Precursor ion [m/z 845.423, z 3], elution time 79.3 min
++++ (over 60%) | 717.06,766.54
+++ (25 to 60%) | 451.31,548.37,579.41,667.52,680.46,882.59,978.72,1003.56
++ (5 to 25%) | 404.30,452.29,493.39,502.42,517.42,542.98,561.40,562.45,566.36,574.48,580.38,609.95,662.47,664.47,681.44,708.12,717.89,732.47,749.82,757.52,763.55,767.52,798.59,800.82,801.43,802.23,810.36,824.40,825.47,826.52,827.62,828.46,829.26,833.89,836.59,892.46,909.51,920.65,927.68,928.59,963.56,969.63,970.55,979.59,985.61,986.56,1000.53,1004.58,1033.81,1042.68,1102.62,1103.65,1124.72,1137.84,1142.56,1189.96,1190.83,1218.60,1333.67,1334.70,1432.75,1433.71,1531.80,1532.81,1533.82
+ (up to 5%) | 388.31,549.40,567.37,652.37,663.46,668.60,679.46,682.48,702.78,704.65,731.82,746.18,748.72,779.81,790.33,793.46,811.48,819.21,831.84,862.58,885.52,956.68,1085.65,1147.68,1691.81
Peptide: [+304.2071]-TMGYQDFADVVC[+57.0215]YTQK[+304.2071] (0.99)
Mods: a TMTpro tag on the N-terminus, carbamidomethylation on C12 and a TMTpro tag on K16
Calculated monoisotopic mass: 2533.2478 Da
Matched intensity: 58%
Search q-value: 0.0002
Protein's organism: Homo sapiens
Neutral mass: 2533.247 Da
Order not shown by the fragments: T1-Q5
Peak assignments:
y1	451.31
y2	579.41
y3	680.46
y5	1003.56
y5(2+)	502.42
y6	1102.62
b5	885.52
b6	1000.53
b7	1147.68
b7(2+)	574.48
b8	1218.60
b8(2+)	609.95
b9	1333.67
b9(2+)	667.52
b10	1432.75
b10(2+)	717.06
b11	1531.80
b11(2+)	766.54
b12	1691.81
b14(2+)	978.72
b15(2+)	1042.68
y2-18	561.40
y2-17	562.45
y3-18	662.47
y5-18	985.61
b14-18(2+)	969.63
a3	566.36
y11(2+) or y4-18	825.47
y1+i	452.29
y2+i	580.38
y3+i	681.44
y5+i	1004.58
y6+i	1103.65
b9+i	1334.70
b10+i	1433.71
b11+i	1532.81

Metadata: The sample originates from Homo sapiens. The sample: material: retina (macular punch inferior to fovea); mixed in multiplex: post-mortem interval 12 h and 18 h, 7 donors; fraction: high pH fraction 29% acetonitrile. Digestion was done with trypsin. Instrument: Orbitrap Eclipse; fragmentation: CID. Fragment masses are of low resolution, good to about 0.5 m/z.